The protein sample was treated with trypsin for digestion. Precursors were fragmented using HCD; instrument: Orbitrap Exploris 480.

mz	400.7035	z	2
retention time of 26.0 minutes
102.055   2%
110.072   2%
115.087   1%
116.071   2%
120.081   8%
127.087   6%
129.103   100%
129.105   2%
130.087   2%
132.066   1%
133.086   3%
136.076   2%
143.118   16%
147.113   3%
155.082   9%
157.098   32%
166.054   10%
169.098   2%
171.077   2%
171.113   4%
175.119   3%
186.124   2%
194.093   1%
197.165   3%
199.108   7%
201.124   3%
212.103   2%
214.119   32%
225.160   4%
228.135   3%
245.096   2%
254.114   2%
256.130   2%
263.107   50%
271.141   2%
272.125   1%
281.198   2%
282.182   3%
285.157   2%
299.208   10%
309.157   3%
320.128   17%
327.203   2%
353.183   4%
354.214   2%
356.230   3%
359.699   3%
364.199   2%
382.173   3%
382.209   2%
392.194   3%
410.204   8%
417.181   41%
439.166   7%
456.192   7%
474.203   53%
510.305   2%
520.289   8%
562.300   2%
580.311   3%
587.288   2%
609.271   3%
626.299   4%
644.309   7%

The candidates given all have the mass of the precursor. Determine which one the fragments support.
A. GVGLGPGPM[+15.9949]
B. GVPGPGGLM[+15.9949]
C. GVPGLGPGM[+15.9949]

A, which is GVGLGPGPM[+15.9949]. Per candidate, the matched b and y ions number 10 for A, 3 for B and 4 for C.

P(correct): 95%
Peak identities: y1 = 166.05, y2 = 263.11, y3 = 320.13, y4 = 417.18, y5 = 474.20, y6 = 587.29, y7 = 644.31, b2 = 157.10, b3 = 214.12, b4 = 327.20, y1-64 = 102.06, y2-64 = 199.11, y2-18 = 245.10, y3-64 = 256.13, y4-64 = 353.18, y5-64 = 410.20, y7-64 = 580.31, b7-18 = 520.29, a2 = 129.10, a3 = 186.12, a4 = 299.21, precursor-17^2+ = 392.19, int(GP-28) = 127.09, int(GL-28) = 143.12, int(GP) = 155.08, int(GL) = 171.11, int(GPG) = 212.10, int(GLG) = 228.14, int(GPGP) = 309.16